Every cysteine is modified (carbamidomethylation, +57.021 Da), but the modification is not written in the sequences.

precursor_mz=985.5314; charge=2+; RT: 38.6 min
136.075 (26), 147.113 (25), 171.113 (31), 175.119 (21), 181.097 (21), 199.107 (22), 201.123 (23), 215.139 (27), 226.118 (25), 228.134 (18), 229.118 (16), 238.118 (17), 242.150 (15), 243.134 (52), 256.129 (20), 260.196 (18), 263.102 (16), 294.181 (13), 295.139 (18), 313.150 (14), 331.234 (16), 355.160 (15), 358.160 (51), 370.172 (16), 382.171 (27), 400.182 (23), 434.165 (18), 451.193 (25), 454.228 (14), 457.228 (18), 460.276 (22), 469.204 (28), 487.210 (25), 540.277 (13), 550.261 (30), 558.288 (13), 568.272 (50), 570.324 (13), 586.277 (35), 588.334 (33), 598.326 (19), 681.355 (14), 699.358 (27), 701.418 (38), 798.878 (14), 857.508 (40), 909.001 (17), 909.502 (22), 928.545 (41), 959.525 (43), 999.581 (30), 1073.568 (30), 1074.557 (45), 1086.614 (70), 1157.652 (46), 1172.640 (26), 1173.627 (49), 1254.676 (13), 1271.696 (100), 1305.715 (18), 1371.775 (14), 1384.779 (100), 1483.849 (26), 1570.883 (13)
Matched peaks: {"y_1": 175.119, "y_11": 959.525, "y_12": 1073.568, "y_13": 1172.640, "y_14": 1271.696, "b_2": 243.134, "b_3": 358.160, "b_6": 699.358, "y_14-17": 1254.676, "a_2": 215.139, "internal AGI": 242.150, "internal DIEV": 457.228}
Sequence: IEDIEVVVNGSGAAGIAVTR
Reliability: 90%
Mods: none | Precursor error: +0.1 ppm | Bond coverage: 7 of 19 | From protein: Malic protein NAD-binding protein (Cthe_0344, A3DCA3) | Protein's organism: Acetivibrio thermocellus | Measured neutral mass: 1969.048 Da | Order not shown by the fragments: I1-E2, I4-V6, G10-T19

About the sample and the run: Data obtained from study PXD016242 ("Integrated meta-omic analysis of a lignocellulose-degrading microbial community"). Recorded for this sample: organism: SEM1b microbial consortium (Ruminiclostridium thermocellum, Coprothermobacter proteolyticus, Methanothermobacter thermautotrophicus and others); material: cells from culture; medium: spruce cellulose medium; time: 18 h. Proteins were digested with trypsin. Spectra were recorded on Q Exactive using HCD fragmentation.